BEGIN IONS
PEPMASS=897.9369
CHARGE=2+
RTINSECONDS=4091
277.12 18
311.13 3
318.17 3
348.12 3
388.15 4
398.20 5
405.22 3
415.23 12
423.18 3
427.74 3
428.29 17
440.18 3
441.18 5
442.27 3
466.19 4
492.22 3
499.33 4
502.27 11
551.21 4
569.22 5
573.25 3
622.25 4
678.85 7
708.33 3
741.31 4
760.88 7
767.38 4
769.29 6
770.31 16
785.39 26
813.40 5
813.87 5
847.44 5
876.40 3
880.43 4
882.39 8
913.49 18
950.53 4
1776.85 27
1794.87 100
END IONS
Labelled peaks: 1794.87 = precursor; 785.39 = y7; 277.12 = b2; 913.49 = y8; 415.23 = y4; 502.27 = y5; 882.39 = b7; 769.29 = b6; 569.22 = b4; 398.20 = y4-NH3; 767.38 = y7-H2O; 551.21 = b4-H2O; 741.31 = a6; 622.25 = b5-H2O; 440.18 = b3; 318.17 = y3
Matches:
#1 EFYEAELKPWSPNGK (confidence 0.99)
Modified residues: none | Calculated monoisotopic mass: 1793.8625 Da | Error: -1.8 ppm | Explained intensity: 62% | Backbone bonds with an ion: 9 of 14 | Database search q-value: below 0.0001 | From protein: Carboxypeptidase Y (cpy1, O13849) | Protein positions: 943-957 | Measured neutral mass: 1793.859 Da | Residues whose order the peaks leave open: E1-F2, A5-E6, P9-W10, N13-K15

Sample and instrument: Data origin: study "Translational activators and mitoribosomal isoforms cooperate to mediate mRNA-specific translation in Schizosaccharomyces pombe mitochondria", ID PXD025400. This sample is of Schizosaccharomyces pombe 927 origin. Protein digestion was performed with trypsin. The instrument was timsTOF Pro.